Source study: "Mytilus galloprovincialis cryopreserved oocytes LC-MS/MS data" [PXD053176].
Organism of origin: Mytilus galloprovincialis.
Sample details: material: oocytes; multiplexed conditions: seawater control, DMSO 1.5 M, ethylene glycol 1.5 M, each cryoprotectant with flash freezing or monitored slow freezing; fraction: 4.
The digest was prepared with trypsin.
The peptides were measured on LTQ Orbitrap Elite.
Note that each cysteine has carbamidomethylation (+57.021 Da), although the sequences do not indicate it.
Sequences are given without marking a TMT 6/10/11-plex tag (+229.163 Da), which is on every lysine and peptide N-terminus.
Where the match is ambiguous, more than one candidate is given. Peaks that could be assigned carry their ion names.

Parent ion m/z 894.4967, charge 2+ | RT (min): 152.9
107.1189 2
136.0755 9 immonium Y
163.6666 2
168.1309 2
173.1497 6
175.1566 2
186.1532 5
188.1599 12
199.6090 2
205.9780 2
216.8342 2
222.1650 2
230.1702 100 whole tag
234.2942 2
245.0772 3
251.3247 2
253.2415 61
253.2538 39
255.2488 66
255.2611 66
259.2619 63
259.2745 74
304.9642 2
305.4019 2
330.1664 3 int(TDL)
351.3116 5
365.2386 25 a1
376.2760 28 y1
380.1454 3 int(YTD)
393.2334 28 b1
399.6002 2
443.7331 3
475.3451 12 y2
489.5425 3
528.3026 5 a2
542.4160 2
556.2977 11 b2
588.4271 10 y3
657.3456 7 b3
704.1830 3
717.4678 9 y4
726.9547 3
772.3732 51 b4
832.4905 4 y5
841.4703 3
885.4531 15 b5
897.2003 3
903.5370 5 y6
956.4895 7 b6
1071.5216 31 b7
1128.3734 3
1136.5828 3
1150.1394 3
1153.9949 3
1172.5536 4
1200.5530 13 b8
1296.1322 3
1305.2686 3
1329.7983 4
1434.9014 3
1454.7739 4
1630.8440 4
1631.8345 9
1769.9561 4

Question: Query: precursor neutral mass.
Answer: A neutral mass of 1786.979 Da follows from (m/z − 1.00728) × 2.

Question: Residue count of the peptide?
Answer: 11 residues long.

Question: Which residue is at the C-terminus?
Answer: The residue is lysine (K).

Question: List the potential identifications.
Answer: YYTDLADELVK [almost certain, 99%]

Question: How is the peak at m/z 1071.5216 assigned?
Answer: You are looking at b7 at m/z 1071.5216, which corresponds to the first 7 residues (YYTDLAD), charge 1+.